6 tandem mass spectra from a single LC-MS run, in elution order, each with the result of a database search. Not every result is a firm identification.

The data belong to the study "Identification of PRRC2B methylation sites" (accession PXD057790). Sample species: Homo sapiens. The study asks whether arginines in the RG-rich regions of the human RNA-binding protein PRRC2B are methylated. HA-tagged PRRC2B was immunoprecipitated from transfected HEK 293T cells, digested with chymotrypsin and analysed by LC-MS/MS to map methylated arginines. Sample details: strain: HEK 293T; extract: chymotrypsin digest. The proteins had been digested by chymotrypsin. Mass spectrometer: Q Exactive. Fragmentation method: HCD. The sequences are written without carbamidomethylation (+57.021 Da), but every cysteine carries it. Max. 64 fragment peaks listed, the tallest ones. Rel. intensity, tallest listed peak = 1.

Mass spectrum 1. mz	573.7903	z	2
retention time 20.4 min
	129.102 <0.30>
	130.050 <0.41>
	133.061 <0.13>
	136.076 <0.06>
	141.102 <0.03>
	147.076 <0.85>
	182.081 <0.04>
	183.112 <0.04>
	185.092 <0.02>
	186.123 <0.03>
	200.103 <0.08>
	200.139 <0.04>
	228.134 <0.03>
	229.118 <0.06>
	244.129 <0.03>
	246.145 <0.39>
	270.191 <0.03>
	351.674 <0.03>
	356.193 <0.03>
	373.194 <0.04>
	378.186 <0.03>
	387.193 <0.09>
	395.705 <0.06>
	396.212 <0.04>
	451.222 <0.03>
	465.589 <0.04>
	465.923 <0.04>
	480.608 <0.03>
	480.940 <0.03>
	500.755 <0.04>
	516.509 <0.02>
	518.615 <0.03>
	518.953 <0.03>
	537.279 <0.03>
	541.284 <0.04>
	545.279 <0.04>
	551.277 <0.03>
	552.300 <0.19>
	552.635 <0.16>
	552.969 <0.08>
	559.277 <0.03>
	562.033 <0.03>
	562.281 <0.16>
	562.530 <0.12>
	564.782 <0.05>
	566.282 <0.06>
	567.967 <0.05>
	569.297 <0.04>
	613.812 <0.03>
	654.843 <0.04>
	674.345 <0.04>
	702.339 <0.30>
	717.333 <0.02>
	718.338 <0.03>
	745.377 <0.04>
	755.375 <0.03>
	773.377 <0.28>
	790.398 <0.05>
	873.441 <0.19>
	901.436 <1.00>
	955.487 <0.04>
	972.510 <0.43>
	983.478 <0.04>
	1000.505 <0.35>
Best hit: IRESSEAQVQ
Estimated probability: 99%
Other contenders: nothing close
PTMs: none | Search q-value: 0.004 | Measured neutral mass: 1145.566 Da
Fragment ions:
- b8, 901.44
- y1, 147.08
- a9, 972.51
- y1-17, 130.05
- y2, 246.15
- b9, 1000.51
- b6, 702.34
- b7, 773.38
- a8, 873.44
- b7^2, 387.19
- int AQ, 200.10
- y2-17, 229.12
- parent-18^2, 564.78
- b9-17, 983.48
- b9^2, 500.76
- a6, 674.35
- b8^2, 451.22
- y2-18, 228.13
- b7-18, 755.38
- b2, 270.19
- b6^2, 351.67
- y3-18, 356.19
- b7-18^2, 378.19

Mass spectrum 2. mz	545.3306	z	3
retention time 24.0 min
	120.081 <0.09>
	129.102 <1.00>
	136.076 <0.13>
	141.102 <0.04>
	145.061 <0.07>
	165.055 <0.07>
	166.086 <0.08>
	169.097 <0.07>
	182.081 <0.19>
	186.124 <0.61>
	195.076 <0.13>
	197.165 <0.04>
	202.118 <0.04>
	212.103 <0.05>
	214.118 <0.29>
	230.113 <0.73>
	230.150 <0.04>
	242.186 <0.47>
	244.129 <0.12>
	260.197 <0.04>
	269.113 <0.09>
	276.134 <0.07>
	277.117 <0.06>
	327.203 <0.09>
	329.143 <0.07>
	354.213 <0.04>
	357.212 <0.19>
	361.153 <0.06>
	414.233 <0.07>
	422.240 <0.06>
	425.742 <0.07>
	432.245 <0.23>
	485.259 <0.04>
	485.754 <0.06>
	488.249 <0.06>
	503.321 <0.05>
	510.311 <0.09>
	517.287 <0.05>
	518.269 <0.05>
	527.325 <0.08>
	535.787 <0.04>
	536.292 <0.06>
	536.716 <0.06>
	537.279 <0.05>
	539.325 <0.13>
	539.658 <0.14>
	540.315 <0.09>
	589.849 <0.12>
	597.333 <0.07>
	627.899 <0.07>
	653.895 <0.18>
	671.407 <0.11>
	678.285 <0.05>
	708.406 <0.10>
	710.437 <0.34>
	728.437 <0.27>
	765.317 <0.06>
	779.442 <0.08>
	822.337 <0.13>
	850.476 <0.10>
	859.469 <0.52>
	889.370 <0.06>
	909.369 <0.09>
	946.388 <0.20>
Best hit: NVLKVTKAAGTKKQF as its M+1 isotope
Estimated probability: 99%
Other contenders: nothing close
PTMs: none | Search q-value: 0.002 | Measured neutral mass: 1632.970 Da (M+1 peak)
Fragment ions:
- int AGT, 230.11
- a2, 186.12
- y13^2, 710.44
- b2, 214.12
- y12^2, 653.90
- parent-17^3 M+1, 539.66
- parent-17^3, 539.33
- y11^2, 589.85
- y6, 708.41
- y8, 850.48
- y10^2, 540.32
- b3, 327.20
- imm(F), 120.08
- y7, 779.44
- y1, 166.09
- y8^2, 425.74
- y2-18, 276.13
- y2-17, 277.12
- y3, 422.24
- int AGT-18, 212.10

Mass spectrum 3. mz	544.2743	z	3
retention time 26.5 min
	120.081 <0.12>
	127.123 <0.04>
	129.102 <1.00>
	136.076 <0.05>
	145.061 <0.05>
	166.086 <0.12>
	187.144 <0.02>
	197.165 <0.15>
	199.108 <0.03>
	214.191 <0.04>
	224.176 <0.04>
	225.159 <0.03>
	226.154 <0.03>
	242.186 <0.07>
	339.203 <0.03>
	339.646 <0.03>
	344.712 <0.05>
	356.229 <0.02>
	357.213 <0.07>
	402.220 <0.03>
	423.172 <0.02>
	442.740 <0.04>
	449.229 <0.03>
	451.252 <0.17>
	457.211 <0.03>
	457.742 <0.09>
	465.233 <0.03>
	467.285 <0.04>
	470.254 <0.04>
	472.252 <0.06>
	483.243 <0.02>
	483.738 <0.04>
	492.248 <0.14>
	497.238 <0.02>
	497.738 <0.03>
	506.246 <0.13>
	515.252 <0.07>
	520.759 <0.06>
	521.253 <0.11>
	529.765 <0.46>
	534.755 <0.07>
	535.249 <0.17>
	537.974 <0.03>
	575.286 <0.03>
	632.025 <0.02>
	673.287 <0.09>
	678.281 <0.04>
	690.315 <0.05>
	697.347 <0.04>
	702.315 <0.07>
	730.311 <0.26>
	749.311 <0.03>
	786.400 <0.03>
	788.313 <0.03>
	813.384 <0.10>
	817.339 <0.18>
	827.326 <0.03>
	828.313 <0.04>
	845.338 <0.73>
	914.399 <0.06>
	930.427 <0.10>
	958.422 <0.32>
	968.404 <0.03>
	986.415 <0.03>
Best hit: MKTKNIPEAHQDAF as its M+1 isotope
Estimated probability: 50%
Other contenders: nothing close
Measured neutral mass: 1629.801 Da (M+1 peak)
Fragment ions:
- y7, 817.34
- imm(F), 120.08
- y1, 166.09
- y8, 914.40
- b4-17, 472.25
- b12^2, 697.35

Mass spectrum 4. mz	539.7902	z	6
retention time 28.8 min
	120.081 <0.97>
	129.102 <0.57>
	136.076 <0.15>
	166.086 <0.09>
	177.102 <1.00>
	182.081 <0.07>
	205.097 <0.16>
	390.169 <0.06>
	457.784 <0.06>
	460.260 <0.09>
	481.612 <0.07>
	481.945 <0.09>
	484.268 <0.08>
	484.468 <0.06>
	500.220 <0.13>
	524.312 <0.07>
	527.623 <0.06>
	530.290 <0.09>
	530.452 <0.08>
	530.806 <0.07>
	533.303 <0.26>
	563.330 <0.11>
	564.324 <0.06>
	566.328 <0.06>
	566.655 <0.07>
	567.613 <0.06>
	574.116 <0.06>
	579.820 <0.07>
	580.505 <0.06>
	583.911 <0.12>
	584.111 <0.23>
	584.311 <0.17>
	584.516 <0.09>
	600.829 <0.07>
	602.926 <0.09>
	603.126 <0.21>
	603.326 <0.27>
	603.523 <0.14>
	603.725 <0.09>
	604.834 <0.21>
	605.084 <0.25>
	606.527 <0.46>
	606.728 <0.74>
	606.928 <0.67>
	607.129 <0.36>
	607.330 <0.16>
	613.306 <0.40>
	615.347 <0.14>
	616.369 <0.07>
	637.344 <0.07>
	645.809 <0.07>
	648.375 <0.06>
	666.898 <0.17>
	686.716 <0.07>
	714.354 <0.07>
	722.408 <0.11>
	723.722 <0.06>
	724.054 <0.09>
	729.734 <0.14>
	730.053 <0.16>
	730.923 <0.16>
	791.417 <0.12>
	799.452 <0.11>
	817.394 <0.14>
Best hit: GFINRNDTKEDVFVHQTAIKKNNPRKY as its M+1 isotope
Estimated probability: 99%
Other contenders: nothing close
PTMs: none | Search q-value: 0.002 | Measured neutral mass: 3232.698 Da (M+1 peak)
Fragment ions:
- a2, 177.10
- imm(F), 120.08
- y13^3, 533.30
- y11^2, 666.90
- b2, 205.10
- y12^2, 730.92
- imm(Y), 136.08
- y18^3, 729.73
- y15^3, 615.35
- b7, 817.39
- int NRND, 500.22
- y6, 791.42
- y13^2, 799.45
- y4, 563.33
- y12-17^2, 722.41
- y7^2, 460.26
- y8^2, 524.31
- y10^2, 616.37
- y1, 182.08
- b11^2, 645.81
- y17^3, 686.72
- y14^3, 566.33
- y16^3, 648.38

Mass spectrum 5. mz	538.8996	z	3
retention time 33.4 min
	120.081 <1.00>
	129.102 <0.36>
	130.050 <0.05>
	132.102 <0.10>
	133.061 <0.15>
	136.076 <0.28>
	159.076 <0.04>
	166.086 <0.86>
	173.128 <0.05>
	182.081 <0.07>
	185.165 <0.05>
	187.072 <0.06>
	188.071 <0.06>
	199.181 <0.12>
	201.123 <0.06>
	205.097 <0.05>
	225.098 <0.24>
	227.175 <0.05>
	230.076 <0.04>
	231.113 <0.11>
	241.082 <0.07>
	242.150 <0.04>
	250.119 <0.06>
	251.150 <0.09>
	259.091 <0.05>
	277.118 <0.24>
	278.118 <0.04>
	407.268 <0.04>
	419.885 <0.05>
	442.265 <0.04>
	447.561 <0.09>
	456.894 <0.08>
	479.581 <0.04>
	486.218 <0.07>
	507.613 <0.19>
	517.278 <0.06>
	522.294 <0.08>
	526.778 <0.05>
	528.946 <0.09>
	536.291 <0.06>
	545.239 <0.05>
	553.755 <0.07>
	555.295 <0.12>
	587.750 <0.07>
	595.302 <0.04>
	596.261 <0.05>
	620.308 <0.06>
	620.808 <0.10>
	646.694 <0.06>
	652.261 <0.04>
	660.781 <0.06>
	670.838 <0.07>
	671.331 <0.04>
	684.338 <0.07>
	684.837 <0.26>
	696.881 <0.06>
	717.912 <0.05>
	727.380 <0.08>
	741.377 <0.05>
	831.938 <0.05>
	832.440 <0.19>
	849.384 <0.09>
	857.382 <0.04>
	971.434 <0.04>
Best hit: SHNKQFDNYGEEF
Estimated probability: 99%
Other contenders: nothing close
PTMs: none | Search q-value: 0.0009 | Measured neutral mass: 1613.677 Da
Fragment ions:
- imm(F), 120.08
- y1, 166.09
- imm(Y), 136.08
- b2, 225.10
- y2-18, 277.12
- int EE-18, 241.08
- b10-17^2, 587.75
- b8^2, 486.22
- b11^2, 660.78
- int GE, 187.07
- b10^2, 596.26
- int EE, 259.09
- b8, 971.43
- b11-17^2, 652.26
- b7, 857.38
- b5, 595.30
- int DN, 230.08
- int GE-28, 159.08

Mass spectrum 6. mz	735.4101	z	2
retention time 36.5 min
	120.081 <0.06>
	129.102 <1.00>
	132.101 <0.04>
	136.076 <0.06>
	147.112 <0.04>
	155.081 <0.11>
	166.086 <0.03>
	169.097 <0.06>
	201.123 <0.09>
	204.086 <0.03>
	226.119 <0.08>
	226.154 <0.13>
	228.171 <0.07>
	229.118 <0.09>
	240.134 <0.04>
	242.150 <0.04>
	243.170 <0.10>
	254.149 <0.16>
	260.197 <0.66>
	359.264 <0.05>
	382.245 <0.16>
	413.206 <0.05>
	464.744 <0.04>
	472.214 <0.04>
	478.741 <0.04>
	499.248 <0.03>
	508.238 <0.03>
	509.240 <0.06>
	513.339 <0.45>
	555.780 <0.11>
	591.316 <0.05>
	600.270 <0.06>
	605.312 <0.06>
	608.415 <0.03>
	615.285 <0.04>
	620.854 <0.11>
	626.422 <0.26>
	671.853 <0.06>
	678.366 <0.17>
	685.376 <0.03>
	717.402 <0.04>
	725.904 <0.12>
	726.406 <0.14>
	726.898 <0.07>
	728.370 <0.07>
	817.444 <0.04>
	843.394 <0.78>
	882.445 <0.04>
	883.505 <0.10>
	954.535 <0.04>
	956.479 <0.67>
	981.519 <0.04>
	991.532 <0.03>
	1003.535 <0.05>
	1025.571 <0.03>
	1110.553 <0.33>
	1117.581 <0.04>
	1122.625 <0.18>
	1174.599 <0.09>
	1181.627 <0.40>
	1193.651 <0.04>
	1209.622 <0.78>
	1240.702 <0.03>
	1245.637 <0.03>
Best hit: VEGGRTQDLPGVKL as its M+1 isotope
Estimated probability: 99%
Other contenders: nothing close
PTMs: none | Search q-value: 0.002 | Measured neutral mass: 1468.806 Da (M+1 peak)
Fragment ions:
- b8, 843.39
- b12, 1209.62
- b9, 956.48
- y2, 260.20
- y5, 513.34
- a12, 1181.63
- b11, 1110.55
- y6, 626.42
- int PGVK, 382.25
- int PGV, 254.15
- parent-18^2 M+1, 726.41
- parent-18^2, 725.90
- int PG, 155.08
- b11^2, 555.78
- y12^2, 620.85
- y2-17, 243.17
- a2, 201.12
- b2, 229.12
- b7, 728.37
- int VK, 228.17
- b12^2, 605.31
- y3, 359.26
- b9^2, 478.74
- y1, 132.10
- y12, 1240.70
- y13^2, 685.38